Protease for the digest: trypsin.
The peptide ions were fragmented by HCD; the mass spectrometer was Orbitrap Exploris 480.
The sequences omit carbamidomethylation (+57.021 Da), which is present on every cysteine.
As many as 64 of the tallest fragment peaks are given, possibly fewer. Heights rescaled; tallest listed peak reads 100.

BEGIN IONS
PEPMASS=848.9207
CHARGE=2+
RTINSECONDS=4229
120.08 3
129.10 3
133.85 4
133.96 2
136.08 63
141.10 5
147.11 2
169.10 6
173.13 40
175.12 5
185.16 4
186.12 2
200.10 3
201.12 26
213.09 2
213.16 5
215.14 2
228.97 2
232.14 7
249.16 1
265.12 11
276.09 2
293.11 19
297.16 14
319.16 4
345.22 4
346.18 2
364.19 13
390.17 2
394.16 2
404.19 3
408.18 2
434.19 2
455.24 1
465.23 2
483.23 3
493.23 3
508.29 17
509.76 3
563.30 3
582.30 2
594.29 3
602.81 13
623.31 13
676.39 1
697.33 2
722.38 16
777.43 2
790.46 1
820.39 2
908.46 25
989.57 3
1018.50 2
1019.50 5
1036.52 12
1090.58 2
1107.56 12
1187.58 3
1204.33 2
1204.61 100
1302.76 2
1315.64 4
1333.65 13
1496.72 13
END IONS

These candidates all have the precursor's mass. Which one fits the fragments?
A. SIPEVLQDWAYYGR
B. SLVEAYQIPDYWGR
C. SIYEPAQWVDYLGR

C. Matched b and y ions stand at 4 for A, 4 for B and 16 for C.

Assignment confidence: 0.99
Labelled peaks: 136.08 = imm. Y, 141.10 = internal PA-CO, 169.10 = internal PA, 173.13 = a2+, 175.12 = y1+, 200.10 = internal AQ, 201.12 = b2+, 232.14 = y2+, 265.12 = internal YE-CO, 293.11 = internal YE, 297.16 = internal PAQ, 345.22 = y3+, 346.18 = b3-H2O+, 364.19 = b3+, 390.17 = internal YEP, 465.23 = a4+, 483.23 = internal PAQW, 493.23 = b4+, 508.29 = y4+, 509.76 = y8-H2O++, 582.30 = internal PAQWV, 594.29 = y10-NH3++, 602.81 = y10++, 623.31 = y5+, 697.33 = internal PAQWVD, 722.38 = y6+, 908.46 = y7+, 1018.50 = y8-H2O+, 1019.50 = y8-NH3+, 1036.52 = y8+, 1107.56 = y9+, 1187.58 = y10-NH3+, 1204.61 = y10+, 1315.64 = y11-H2O+, 1333.65 = y11+, 1496.72 = y12+